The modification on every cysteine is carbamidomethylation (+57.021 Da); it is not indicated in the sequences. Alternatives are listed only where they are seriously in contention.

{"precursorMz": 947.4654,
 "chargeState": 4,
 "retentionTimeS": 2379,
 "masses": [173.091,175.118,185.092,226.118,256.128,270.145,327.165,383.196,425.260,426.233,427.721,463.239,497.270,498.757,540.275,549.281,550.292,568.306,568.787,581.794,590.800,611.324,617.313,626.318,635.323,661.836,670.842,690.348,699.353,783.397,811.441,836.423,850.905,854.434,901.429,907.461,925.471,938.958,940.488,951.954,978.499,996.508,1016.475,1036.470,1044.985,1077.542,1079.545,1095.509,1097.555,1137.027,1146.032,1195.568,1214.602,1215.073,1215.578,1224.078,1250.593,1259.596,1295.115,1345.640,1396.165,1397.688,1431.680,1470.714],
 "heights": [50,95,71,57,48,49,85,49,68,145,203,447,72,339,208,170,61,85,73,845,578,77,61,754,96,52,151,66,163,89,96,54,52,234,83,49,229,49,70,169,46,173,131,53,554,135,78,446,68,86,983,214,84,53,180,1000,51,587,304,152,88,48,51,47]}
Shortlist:
- TPAGVAAGTGAAATTAAGVTTGETTTEQQHHESLGEHLR - 0.60
- PTAGVAAGTGAAATTAAGVTTGETTTEQQHHESLGEHLR - 0.40
These differ by one swap of neighbours.
Measured neutral mass: 3785.832 Da
Peak identities under the best match: y1 at 175.118 | y3 at 425.260 | y5 at 611.324 | y7 at 811.441 | y8 at 940.488 | y9 at 1077.542 | y10 at 1214.602 | y12 at 1470.714 | y14(2+) at 850.905 | y15(2+) at 901.429 | y16(2+) at 951.954 | y17(2+) at 1016.475 | y18(2+) at 1044.985 | y19(2+) at 1095.509 | y20(2+) at 1146.032 | y21(2+) at 1195.568 | y22(2+) at 1224.078 | y23(2+) at 1259.596 | y24(2+) at 1295.115 | y25(2+) at 1345.640 | y26(2+) at 1396.165 | y27(2+) at 1431.680 | b3 at 270.145 | b4 at 327.165 | b5 at 426.233 | b6 at 497.270 | b7 at 568.306 | b10 at 783.397 | b11 at 854.434 | b12 at 925.471 | b13 at 996.508 | b14 at 1097.555 | b18 at 1397.688 | y18-17(2+) at 1036.470 | y20-18(2+) at 1137.027 | y22-18(2+) at 1215.073 | y23-18(2+) at 1250.593 | b7-18 at 550.292 | b11-18 at 836.423 | b12-18 at 907.461 | b13-18 at 978.499 | b14-18 at 1079.545 | int(AT) at 173.091 | int(PAG) at 226.118

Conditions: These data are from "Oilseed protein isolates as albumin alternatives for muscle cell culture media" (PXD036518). Experimental condition: organism: Brassica napus; material: rapeseed protein isolate; extract: alkaline extraction, acid precipitation, soluble at pH 7.2, ultrafiltration 3 kDa. Digested with trypsin. Instrument: Orbitrap Exploris 480 (fragmentation by HCD).